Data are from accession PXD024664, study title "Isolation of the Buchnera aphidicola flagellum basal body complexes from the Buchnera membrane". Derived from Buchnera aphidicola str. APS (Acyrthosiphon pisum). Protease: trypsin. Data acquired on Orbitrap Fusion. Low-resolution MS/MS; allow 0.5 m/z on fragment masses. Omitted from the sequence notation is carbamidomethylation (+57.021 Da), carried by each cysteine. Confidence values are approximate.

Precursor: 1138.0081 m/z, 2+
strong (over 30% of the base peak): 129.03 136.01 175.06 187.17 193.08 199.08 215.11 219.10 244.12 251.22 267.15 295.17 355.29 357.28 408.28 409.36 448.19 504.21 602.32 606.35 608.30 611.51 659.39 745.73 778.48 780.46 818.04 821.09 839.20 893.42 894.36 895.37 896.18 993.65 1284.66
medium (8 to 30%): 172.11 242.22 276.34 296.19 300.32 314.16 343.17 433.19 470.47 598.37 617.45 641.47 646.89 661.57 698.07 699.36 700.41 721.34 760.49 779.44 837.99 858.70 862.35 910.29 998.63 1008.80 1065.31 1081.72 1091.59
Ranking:
* YMLIDGQGNFGSVDGDSAAAMR | probable
Formula: C95H147N27O34S2; Theoretical neutral mass: 2274.0045 Da; Precursor error: -1.3 ppm; Protein: DNA gyrase subunit A (gyrA, P57277); Protein positions: 100-121; Measured neutral mass: 2274.002 Da; Order not shown by the fragments: Y1-M2, I4-G8, N9-V13, S17-A18, A19-M21
Matched peaks: 175.06 (y1), 267.15 (a2), 295.17 (b2), 408.28 (b3), 448.19 (y4), 606.35 (y6), 608.30 (a5), 699.36 (y14 2+), 721.34 (y7), 778.48 (y8), 779.44 (y8 isotope), 893.42 (y9)